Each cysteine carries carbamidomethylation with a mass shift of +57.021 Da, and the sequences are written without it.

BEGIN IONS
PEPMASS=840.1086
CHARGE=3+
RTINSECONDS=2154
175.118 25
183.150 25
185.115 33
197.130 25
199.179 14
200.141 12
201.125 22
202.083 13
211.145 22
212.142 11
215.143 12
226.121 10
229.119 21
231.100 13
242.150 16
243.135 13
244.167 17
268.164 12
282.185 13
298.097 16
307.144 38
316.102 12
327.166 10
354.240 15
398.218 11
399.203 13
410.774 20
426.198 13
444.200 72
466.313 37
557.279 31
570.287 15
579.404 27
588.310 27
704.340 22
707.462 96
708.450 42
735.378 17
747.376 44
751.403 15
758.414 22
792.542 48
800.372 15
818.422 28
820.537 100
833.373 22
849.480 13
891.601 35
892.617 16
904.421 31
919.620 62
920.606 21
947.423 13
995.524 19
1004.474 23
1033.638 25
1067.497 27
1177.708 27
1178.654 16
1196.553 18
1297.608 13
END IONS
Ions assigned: [(307.144, "y2 +CK"), (444.200, "y3 +H"), (557.279, "y4 +L"), (904.421, "y7 +AEF"), (1067.497, "y8 +Y"), (1196.553, "y9 +E"), (1297.608, "y10 +T"), (800.372, "y13(2+) +NST"), (466.313, "b4"), (579.404, "b5 +L"), (707.462, "b6 +Q"), (820.537, "b7 +L"), (410.774, "b7(2+)"), (919.620, "b8 +V"), (1033.638, "b9 +N"), (175.118, "b3-H2O(2+)"), (792.542, "a7"), (183.150, "int(PL-CO)"), (202.083, "int(NS)"), (211.145, "int(PL)"), (242.150, "int(LQ)"), (298.097, "int(HC)"), (398.218, "int(FLH)")]
Potential peptides:
1) RPLVLQLVNSTTEYAEFLHCK (confidence 0.99)
Formula: C113H180N30O33S
Monoisotopic mass: 2517.3050 Da
Precursor error: -0.4 ppm
Explained intensity: 52%
Bonds covered: 13 of 20
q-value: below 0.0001
Protein match: Dynamin-1 (Dnm1, P39053)
Species: Mus musculus
Residues the ladder does not order: R1-V4, S10-T11, A15-F17, C20-K21

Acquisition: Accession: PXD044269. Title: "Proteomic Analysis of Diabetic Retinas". Source organism: Mus musculus. The sample: strain: C57BL/6J; material: retina; extract: global proteome (no glycan enrichment). Digestion enzyme: trypsin. Acquired on LTQ Orbitrap Velos.